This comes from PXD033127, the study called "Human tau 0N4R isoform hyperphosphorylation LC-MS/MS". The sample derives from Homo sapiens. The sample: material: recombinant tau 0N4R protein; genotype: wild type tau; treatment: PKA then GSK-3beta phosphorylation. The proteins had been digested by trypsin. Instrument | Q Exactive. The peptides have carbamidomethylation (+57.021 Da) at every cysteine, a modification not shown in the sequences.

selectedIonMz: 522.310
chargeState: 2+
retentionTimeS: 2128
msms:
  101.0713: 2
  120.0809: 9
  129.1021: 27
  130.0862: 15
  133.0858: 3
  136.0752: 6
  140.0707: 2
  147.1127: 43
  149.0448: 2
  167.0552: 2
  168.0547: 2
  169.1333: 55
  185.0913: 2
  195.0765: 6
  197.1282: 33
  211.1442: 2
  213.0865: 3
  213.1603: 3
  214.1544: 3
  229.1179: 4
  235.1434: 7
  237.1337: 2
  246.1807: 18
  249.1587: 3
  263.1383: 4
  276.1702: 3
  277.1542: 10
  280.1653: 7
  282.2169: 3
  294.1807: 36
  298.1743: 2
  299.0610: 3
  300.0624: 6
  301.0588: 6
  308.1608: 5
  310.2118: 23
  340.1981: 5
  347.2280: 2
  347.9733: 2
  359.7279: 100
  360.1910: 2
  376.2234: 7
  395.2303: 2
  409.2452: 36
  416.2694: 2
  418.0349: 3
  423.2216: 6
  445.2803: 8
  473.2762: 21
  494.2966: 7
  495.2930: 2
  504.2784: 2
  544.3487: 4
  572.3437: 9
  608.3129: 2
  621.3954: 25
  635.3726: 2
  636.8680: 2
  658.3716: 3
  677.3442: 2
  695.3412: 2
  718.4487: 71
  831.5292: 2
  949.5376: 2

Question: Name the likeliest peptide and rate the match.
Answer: [-17.0265]-QTLPVIYVK (confidence 0.99)

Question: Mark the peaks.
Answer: [(101.0713, "imm(Q)"), (129.1021, "y1-H2O"), (130.0862, "y1-NH3"), (136.0752, "imm(Y)"), (147.1127, "y1"), (169.1333, "int. PV-CO"), (185.0913, "a2"), (195.0765, "b2-H2O"), (197.1282, "int. PV"), (211.1442, "int. LP"), (213.0865, "b2"), (213.1603, "int. VI"), (235.1434, "int. YV-CO"), (246.1807, "y2"), (249.1587, "int. IY-CO"), (263.1383, "int. YV"), (277.1542, "int. IY"), (298.1743, "a3"), (308.1608, "b3-H2O"), (310.2118, "int. LPV"), (359.7279, "y6++"), (376.2234, "int. VIY"), (395.2303, "a4"), (409.2452, "y3"), (416.2694, "y7++"), (423.2216, "b4"), (473.2762, "int. PVIY"), (504.2784, "b5-H2O"), (572.3437, "int. PVIYV"), (621.3954, "y5"), (635.3726, "b6"), (718.4487, "y6"), (831.5292, "y7")]

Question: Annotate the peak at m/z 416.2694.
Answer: The ion at m/z 416.2694 is y7++, corresponding to the last 7 residues (LPVIYVK), charge 2+.

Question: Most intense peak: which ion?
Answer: m/z 359.7279 represents y6++, namely the last 6 residues (PVIYVK), charge 2+.

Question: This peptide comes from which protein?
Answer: Glycogen synthase kinase-3 beta (GSK3B, P49841), residues 151 to 159.